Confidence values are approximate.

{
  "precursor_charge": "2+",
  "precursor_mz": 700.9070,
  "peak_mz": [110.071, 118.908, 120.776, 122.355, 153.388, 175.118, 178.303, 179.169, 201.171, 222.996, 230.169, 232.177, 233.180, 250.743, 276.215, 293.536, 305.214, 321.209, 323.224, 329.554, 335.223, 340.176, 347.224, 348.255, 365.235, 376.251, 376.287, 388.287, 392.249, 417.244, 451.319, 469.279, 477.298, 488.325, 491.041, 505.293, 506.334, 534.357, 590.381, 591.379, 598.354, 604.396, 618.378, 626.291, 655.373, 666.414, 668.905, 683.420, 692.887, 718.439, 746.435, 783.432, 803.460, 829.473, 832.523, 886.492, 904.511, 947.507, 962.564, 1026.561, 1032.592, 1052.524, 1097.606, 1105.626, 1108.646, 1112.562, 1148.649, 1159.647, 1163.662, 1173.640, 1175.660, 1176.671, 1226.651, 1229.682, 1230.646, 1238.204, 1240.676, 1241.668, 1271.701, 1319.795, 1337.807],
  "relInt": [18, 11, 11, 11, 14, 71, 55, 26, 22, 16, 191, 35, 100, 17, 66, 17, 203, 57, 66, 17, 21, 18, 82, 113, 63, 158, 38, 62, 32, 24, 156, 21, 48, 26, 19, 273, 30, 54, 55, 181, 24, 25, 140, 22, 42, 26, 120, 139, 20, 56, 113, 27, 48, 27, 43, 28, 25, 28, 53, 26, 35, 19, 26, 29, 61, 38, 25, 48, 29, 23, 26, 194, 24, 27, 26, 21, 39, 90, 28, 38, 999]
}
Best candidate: (tmtpro)-AEIQGM(ox)K(tmtpro)
How sure: 0.99
Mods: a TMTpro tag on the N-terminus, oxidation on M6 and a TMTpro tag on K7; Molecular formula: C48[13C]14H107N11[15N]4O18S; Intensity explained: 35%; Source protein: Guided entry of tail-anchored proteins factor 1 (Get1, Q8K0D7); Protein's organism: Mus musculus; Precursor neutral mass: 1399.799 Da; Residues whose order the peaks leave open: none
Matched peaks: 305.214: whole tag; 348.255: a1; 376.251: b1; 451.319: y1; 477.298: a2; 505.293: b2; 534.357: y2-64; 590.381: a3; 591.379: y3-64; 598.354: y2; 618.378: b3; 655.373: y3; 668.905: prec-64^2; 718.439: a4; 746.435: b4; 783.432: y4; 803.460: b5; 832.523: y5-64; 886.492: b6-64

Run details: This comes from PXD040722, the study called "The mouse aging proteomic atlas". The sample was obtained from Mus musculus. Sample details: strain: C57BL/6J; genotype: wild type; mixed in run: ages 6, 15, 24 and 30 months. The digestion used trypsin. Spectra were acquired on Orbitrap Fusion Lumos.